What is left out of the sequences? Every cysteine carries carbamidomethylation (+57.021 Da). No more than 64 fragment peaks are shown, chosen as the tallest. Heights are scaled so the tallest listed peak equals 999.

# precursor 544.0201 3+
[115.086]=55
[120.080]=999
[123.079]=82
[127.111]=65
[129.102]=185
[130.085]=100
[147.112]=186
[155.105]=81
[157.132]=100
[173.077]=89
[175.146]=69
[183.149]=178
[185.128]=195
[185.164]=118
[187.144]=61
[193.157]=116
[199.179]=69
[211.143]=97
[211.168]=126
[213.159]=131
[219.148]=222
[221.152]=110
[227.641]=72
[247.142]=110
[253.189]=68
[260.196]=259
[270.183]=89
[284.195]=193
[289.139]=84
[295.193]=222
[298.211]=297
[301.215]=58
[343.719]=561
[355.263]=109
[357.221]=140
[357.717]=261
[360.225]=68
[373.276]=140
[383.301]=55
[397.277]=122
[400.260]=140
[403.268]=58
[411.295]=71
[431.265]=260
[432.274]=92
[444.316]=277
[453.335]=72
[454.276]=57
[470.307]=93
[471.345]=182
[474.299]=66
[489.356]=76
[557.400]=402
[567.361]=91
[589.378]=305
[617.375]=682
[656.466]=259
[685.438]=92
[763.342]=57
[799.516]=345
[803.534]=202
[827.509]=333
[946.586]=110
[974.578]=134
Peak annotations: y1 147.112, y2 260.196, y3 373.276, y3^2 187.144, y4 444.316, y5 557.400, y6 656.466, y7 803.534, b3 357.221, b4 470.307, b5 617.375, b6^2 357.717, b7 827.509, b8 974.578, y1-H2O 129.102, y1-NH3 130.085, a5 589.378, a7 799.516, a8 946.586, LA-CO internal 157.132, PL-CO internal 183.149, LA internal 185.128, VL-CO internal 185.164, PL internal 211.143, VL internal 213.159, FV-CO internal 219.148, FV internal 247.142, VLA internal 284.195, LAL internal 298.211, LFV internal 360.225, VLAL internal 397.277, LALL internal 411.295, FVLA internal 431.265, Imm-F 120.080
Top hit: SLRLFPLFVLALLK, 99%
Molecular formula: C82H136N18O16; Error: +0.2 ppm; Intensity explained: 71%; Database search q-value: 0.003; Observed mass: 1629.038 Da; Termini: one end was not made by the enzyme; Order taken from the database: S1-R3

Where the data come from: Experimental condition: genotype: wild type. Protein cleavage by trypsin. Tandem mass spectra were obtained by HCD.